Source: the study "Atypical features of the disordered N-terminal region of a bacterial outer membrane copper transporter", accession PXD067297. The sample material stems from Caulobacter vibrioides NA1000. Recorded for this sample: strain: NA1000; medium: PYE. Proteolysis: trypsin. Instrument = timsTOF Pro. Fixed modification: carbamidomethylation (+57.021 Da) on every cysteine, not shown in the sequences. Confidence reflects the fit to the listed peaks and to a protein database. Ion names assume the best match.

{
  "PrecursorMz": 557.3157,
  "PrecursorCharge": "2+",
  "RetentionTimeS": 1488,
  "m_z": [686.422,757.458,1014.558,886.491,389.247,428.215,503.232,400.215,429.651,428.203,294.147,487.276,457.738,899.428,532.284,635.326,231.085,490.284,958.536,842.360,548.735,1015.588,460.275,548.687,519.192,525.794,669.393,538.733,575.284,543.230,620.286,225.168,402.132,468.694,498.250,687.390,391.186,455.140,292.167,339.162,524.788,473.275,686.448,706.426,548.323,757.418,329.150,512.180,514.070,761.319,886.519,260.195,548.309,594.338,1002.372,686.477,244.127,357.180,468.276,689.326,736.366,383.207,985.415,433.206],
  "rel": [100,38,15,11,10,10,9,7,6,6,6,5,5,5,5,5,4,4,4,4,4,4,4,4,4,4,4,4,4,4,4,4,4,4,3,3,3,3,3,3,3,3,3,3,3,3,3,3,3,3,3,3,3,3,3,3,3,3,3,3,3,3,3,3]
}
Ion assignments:
- 686.422: y6
- 757.458: y7
- 1014.558: y10
- 886.491: y8
- 389.247: y3
- 428.215: b5
- 669.393: y6-17
- 473.275: y4-17
- 548.309: prec-18^2
- 357.180: b4
Rank 1: VGAEAPVTTLR, probability 0.99
PTMs: none
Chemical formula: C48H84N14O16
Calculated monoisotopic mass: 1112.6190 Da
Mass error: -1.9 ppm
Explained intensity: 49%
Neutral mass: 1112.617 Da
Residues whose order the peaks leave open: G2-A3, P6-T8, T9-R11